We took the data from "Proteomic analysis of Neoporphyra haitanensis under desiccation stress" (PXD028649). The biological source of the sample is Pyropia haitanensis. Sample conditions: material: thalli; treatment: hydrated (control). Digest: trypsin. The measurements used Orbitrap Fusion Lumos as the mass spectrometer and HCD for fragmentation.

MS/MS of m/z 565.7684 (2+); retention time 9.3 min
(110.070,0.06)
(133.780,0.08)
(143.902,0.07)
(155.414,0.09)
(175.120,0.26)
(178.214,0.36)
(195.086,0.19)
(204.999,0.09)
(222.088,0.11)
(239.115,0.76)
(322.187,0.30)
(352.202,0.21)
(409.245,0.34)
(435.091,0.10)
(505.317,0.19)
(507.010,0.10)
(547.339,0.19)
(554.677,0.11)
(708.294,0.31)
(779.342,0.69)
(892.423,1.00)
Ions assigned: y1 +R = 175.120; y6 = 708.294; y7 +A = 779.342; y8 +L = 892.423; b2 +TH = 239.115; b3 +L = 352.202; int HLA = 322.187; immonium H = 110.070
First choice: THLAGEMTDR
Est. probability: 90%
Other possibilities: none
Elemental formula: C45H75N15O17S; Share of listed intensity explained: 64%; Bond coverage: 4 of 9; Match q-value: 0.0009; Order not shown by the fragments: T1-H2, G5-D9